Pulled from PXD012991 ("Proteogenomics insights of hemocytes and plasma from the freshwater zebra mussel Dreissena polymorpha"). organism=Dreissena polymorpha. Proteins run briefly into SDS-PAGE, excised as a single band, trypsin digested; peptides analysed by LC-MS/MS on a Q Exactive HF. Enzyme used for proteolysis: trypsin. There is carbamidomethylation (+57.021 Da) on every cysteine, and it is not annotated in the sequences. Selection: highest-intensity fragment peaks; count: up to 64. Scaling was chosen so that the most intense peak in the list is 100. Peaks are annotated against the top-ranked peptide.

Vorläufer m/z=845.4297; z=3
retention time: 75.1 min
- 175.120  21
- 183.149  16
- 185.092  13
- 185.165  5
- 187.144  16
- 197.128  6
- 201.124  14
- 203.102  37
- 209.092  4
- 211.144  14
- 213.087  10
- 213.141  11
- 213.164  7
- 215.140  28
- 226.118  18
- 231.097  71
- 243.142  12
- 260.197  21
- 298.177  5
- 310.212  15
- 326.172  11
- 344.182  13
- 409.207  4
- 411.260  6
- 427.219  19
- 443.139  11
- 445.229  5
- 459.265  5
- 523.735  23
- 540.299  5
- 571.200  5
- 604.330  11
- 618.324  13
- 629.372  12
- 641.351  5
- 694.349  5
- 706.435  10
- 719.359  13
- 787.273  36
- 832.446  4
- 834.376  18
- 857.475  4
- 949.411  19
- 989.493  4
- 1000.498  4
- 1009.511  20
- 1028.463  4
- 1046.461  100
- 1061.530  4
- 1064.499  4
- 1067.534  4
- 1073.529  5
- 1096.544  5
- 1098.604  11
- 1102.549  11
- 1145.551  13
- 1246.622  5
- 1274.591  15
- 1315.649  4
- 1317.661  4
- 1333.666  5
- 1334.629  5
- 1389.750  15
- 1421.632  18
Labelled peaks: {"260.197": "y2 +IK", "604.330": "y5 +QTD", "719.359": "y6 +D", "834.376": "y7 +D", "949.411": "y8 +D", "1046.461": "y9 +P", "523.735": "y9++", "1274.591": "y11 +EV", "1421.632": "y12 +F", "231.097": "b2 +TE", "344.182": "b3 +I", "445.229": "b4 +T", "1389.750": "b12", "1028.463": "y9-H2O", "213.087": "b2-H2O", "326.172": "b3-H2O", "427.219": "b4-H2O", "540.299": "b5-H2O", "641.351": "b6-H2O", "203.102": "a2", "187.144": "internal IT-CO", "197.128": "internal VP", "215.140": "internal IT", "443.139": "internal PDDD", "571.200": "internal PDDDQ"}
Candidate sequences:
1) TEITLTLVNKFEVPDDDQTDIK (probable, 90%)
Mods: none; Molecular formula: C111H180N26O41; Cleavages seen: 12 of 21; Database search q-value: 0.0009; Protein match: Ras GTPase-activating-like protein IQGAP1 (DPMN_106592, A0A9D4K591); Residues: 1484-1505; Species: Dreissena polymorpha; Neutral mass: 2533.267 Da